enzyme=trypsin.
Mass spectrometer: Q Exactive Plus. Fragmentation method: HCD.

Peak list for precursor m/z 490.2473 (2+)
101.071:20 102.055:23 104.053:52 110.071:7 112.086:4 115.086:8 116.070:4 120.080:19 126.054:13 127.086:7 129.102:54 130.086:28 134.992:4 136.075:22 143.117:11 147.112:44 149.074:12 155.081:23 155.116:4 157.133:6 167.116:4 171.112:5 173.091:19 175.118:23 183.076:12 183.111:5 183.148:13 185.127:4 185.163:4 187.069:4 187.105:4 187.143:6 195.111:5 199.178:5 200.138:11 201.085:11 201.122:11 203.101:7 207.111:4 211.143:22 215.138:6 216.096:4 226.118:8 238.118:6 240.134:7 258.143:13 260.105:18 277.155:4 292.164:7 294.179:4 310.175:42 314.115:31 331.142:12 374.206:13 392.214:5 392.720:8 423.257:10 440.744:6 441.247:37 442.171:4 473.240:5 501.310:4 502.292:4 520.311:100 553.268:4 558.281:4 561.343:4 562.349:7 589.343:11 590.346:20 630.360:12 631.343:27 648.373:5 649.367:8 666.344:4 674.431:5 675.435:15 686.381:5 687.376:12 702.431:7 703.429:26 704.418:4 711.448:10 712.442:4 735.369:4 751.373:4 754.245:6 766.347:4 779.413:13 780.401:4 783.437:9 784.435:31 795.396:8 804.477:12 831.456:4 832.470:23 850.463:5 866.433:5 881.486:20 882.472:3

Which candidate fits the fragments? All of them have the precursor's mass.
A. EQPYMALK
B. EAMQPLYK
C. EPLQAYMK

Answer B: EAMQPLYK.

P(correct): 0.99
Fragment matches: y4 520.311 | y1-H2O 129.102 | immonium M 104.053 | y1 147.112 | y2 310.175 | b3-H2O 314.115 | y1-NH3 130.086 | y5-NH3 631.343 | a1 102.055 | immonium Y 136.075 | immonium Q 101.071 | a2 173.091 | y6 779.413 | internal PLY 374.206 | internal AMQ 331.142 | b2-H2O 183.076 | b2 201.085 | y3 423.257 | y2-H2O 292.164 | y7 850.463 | y5 648.373 | b4-H2O 442.171